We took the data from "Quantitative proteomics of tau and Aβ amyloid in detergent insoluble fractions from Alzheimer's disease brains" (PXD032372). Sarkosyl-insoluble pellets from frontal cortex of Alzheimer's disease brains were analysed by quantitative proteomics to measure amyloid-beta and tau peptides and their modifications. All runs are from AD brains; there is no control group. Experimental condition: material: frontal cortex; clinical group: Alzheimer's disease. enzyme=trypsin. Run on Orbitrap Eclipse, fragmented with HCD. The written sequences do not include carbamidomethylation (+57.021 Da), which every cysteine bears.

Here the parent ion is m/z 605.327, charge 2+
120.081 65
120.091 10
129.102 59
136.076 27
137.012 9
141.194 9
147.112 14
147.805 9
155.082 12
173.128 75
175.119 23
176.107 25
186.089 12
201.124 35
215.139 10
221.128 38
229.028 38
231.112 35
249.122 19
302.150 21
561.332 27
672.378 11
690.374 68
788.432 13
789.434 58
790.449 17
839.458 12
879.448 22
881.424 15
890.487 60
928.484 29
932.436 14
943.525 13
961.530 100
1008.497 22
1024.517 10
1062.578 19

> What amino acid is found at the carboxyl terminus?
R (arginine).

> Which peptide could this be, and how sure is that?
{"FTATVETTIAR": "near certain"}

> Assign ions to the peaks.
120.081 (immonium F) | 173.128 (internal TV-CO) | 175.119 (y(1)) | 201.124 (internal TV) | 215.139 (internal TI) | 221.128 (a(2)) | 231.112 (b(2)-H2O) | 249.122 (b(2)) | 302.150 (b(3)-H2O) | 561.332 (y(5)) | 672.378 (y(6)-H2O) | 690.374 (y(6)) | 789.434 (y(7)) | 890.487 (y(8)) | 943.525 (y(9)-H2O) | 961.530 (y(9)) | 1062.578 (y(10))

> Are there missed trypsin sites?
Zero.

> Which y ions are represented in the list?
y1, y5, y6, y7, y8, y9 and y10.

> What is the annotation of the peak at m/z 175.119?
The signal at m/z 175.119 corresponds to y(1), namely the last residue (R), charge 1+.

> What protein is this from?
LIM and calponin homology domains-containing protein 1 (LIMCH1, Q9UPQ0), residues 499 to 509.